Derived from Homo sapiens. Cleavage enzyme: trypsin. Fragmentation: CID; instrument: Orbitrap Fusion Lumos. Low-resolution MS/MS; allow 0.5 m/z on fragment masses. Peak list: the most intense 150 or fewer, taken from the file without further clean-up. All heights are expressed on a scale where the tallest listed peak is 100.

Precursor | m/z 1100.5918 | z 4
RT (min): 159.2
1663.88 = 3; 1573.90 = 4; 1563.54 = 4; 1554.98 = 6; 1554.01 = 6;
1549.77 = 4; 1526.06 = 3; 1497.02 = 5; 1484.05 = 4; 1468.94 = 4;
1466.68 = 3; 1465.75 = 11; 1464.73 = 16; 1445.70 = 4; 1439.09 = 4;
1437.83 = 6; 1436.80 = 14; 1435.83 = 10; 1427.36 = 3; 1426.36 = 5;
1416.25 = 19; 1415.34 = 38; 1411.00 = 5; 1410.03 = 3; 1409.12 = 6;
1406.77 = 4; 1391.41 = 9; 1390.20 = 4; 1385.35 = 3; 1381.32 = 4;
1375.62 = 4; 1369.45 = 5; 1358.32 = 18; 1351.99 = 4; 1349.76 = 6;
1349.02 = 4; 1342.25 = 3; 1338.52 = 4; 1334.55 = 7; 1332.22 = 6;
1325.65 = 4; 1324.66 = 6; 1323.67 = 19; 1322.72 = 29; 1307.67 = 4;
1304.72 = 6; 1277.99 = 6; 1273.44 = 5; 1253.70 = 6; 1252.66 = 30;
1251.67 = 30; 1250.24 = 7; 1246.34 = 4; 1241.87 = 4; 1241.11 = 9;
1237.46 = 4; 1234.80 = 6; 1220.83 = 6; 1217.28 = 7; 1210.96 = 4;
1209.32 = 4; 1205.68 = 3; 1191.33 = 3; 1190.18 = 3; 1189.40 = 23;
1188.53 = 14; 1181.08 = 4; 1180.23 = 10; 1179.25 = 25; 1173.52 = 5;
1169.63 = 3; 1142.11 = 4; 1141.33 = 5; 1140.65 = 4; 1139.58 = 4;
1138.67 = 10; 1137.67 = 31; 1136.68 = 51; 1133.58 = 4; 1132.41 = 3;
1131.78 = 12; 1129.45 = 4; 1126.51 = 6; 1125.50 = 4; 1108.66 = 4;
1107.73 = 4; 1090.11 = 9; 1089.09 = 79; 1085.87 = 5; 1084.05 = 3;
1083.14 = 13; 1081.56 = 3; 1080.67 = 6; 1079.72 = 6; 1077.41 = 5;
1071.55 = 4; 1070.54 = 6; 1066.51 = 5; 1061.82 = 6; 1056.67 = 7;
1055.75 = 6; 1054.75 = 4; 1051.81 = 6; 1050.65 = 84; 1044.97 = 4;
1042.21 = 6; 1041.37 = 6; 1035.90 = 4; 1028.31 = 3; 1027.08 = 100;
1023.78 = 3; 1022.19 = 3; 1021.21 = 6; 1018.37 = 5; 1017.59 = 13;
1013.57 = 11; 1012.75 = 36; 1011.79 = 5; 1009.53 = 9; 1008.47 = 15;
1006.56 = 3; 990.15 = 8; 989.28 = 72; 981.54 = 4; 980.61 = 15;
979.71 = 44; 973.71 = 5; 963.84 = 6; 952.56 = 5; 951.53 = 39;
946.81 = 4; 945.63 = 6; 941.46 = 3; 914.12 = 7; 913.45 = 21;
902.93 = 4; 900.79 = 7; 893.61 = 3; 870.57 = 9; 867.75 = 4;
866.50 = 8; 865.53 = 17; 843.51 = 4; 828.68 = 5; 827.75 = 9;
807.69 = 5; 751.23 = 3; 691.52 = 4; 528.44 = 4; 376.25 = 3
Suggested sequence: [+229.1629]-VAQYMADVLEDSK[+229.1629]DK[+229.1629]VQENLLAN[+0.9840]GVDLVTYITR
Reliability: strong
Formula: C186[13C]12H323N44[15N]3O62S
Mass error: -5.0 ppm
Matched intensity: 41%
Cleavages seen: 12 of 32
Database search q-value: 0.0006
From protein: V-type proton ATPase subunit C 1 (ATP6V1C1, P21283)
Residues: 72-104
Taxon: Homo sapiens
Order not shown by the fragments: V1-Q3, Y4-D7, V8-E10, S12-D14, K15-V16, Q17-E18, N19-L20, G24-D26, L27-R33
Peak identities:
528.44	b3
827.75	b16 3+
865.53	y7
866.50	y7 iso1
913.45	b18 3+
951.53	b19 3+ or y17-H2O 2+
979.71	y22 3+
989.28	b20 3+
1008.47	b7
1009.53	b7 iso1
1012.75	b14 2+
1017.59	y23 3+
1050.65	b22 3+
1136.68	y10
1137.67	y10 iso1
1179.25	b26 3+
1188.53	y19 2+
1241.11	b16 2+
1251.67	y11
1322.72	y12
1323.67	y12 iso1
1349.76	b10
1435.83	y13
1436.80	a11
1464.73	b11
1465.75	b11 iso1